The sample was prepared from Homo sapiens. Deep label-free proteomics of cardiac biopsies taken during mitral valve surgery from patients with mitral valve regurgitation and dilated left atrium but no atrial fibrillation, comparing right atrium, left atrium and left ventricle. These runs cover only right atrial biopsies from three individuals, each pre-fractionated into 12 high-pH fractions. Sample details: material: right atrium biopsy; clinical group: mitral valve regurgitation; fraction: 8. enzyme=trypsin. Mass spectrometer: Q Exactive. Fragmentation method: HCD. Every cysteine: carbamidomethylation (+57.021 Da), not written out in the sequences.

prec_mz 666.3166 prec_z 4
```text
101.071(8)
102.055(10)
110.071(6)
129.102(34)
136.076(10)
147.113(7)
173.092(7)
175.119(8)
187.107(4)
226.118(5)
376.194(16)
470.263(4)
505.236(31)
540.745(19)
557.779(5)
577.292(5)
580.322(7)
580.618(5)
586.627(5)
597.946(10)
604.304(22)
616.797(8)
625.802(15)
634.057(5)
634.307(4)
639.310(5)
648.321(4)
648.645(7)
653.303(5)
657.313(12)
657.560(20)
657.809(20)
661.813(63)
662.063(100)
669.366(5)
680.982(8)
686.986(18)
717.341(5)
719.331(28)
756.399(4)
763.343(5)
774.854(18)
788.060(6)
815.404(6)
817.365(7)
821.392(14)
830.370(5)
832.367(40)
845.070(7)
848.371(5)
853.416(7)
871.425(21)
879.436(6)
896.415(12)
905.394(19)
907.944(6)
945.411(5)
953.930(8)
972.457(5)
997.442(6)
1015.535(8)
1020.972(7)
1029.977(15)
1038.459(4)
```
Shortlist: {"EALRQASDKDDRPFQGEDVENSR": "very strong"}
PTMs: none; Molecular formula: C108H172N36O43; Monoisotopic mass: 2661.2379 Da; Error: -0.2 ppm; Intensity explained: 72%; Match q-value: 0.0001; Taxon: Homo sapiens; Order not fixed by the main ion series: L3-A6, R12-F14, N21-S22
Assignments:
ion	m/z
p-NH3(4+)	662.063
p-H2O(4+)	661.813
y14(2+)	832.367
y4	505.236
y6	719.331
y5	604.304
b8	871.425
y8	905.394
y13(2+)	774.854
b18(3+)	686.986
y3	376.194
b18(2+)	1029.977
y21(3+)	821.392
y15(2+)	896.415
a1	102.055
y15(3+)	597.946
y16(2+)	953.930
imm Q	101.071
y1	175.119
b18-H2O(2+)	1020.972
b17(3+)	648.645
b5-H2O	580.322
b8-H2O	853.416
a2	173.092
y22(3+)	845.070
b14(2+)	815.404
b15(2+)	879.436
b16(2+)	907.944
y17(2+)	997.442
y7	848.371
b10(2+)	557.779
y12(2+)	717.341
y22(4+)	634.057
b15(3+)	586.627
b17(2+)	972.457
y16-NH3(2+)	945.411
b6	669.366
y7-H2O	830.370
b7	756.399
y22(4+)+i	634.307